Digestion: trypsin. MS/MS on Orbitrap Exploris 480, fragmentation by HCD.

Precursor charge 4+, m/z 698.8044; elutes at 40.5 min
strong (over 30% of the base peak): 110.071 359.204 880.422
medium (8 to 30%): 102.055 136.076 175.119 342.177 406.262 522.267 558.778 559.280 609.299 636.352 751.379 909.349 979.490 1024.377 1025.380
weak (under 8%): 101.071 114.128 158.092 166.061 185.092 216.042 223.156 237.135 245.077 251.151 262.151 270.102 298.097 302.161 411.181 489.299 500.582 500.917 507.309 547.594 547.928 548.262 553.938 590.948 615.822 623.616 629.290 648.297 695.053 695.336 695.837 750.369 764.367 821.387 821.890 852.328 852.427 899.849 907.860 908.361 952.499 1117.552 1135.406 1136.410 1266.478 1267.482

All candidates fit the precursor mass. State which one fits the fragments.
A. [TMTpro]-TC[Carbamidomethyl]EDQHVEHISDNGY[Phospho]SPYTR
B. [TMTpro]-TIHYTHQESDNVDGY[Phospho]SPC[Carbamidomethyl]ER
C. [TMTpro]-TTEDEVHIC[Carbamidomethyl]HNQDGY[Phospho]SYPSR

Answer: C ([TMTpro]-TTEDEVHIC[Carbamidomethyl]HNQDGY[Phospho]SYPSR). b and y ions matched to peaks: 4 for A, 2 for B and 18 for C.

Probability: 0.99
Fragment annotation: 175.119: y1+; 262.151: y2+; 359.204: y3+; 522.267: y4+; 609.299: y5+; 852.328: y6+; 909.349: y7+; 1024.377: y8+; 1266.478: y10+; 406.262: b1+; 507.309: b2+; 636.352: b3+; 751.379: b4+; 880.422: b5+; 979.490: b6+; 558.778: b7++; 695.336: b9++; 547.594: b11+++; 158.092: y1-NH3+; 342.177: y3-NH3+; 1135.406: y9-NH3+; 489.299: b2-H2O+; 852.427: a5+; 185.092: int PS; 223.156: int HI-CO; 237.135: int VH; 245.077: int ED; 251.151: int HI; 270.102: int C[Carbamidomethyl]H-CO; 298.097: int C[Carbamidomethyl]H; 411.181: int HIC[Carbamidomethyl]; 101.071: imm(Q); 102.055: imm(E); 110.071: imm(H); 136.076: imm(Y); 216.042: imm(Y(ph)); 547.928: b11+++ iso1; 548.262: b11+++ iso2; 559.280: b7++ iso1; 695.837: b9++ iso1; 1025.380: y8+ iso1; 1136.410: y9-NH3+ iso1; 1267.482: y10+ iso1